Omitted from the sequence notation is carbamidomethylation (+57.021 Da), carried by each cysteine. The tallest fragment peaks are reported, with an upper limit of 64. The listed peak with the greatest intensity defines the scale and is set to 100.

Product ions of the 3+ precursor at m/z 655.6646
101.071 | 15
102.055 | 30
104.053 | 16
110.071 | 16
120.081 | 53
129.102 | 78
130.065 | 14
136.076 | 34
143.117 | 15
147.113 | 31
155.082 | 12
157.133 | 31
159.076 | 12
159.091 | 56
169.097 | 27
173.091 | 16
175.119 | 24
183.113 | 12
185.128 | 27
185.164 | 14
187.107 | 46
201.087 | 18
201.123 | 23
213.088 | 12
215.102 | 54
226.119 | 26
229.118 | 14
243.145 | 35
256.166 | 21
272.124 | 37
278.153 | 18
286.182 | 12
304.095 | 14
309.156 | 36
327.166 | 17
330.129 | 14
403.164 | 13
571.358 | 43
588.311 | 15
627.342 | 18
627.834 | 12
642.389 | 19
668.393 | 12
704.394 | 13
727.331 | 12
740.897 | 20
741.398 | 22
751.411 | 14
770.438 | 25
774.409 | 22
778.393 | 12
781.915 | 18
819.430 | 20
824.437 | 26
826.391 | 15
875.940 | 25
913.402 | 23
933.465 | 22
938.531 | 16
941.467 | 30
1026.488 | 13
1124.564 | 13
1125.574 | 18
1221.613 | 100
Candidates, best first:
* VDGMVNKPGTFDLEALMK (confidence 99%)
Explained intensity: 40%; Bond coverage: 10 of 17; Neutral mass: 1963.972 Da; Residues the ladder does not order: V5-K7, G9-F11, L13-L16
Matched peaks: 102.06 is Imm-E, 104.05 is Imm-M, 120.08 is Imm-F, 129.10 is y1-H2O, 147.11 is y1, 187.11 is a2, 215.10 is b2, 272.12 is b3, 278.15 is y2, 304.10 is DGM internal, 403.16 is b4, 704.39 is y6, 781.92 is y14^2+, 819.43 is y7, 875.94 is y16^2+, 933.47 is y17^2+, 1124.56 is y10, 1125.57 is y10 isotope, 1221.61 is y11

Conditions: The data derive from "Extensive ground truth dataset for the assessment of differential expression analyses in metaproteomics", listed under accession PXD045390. Cleavage enzyme: trypsin. Acquisition: HCD on Orbitrap Exploris 480.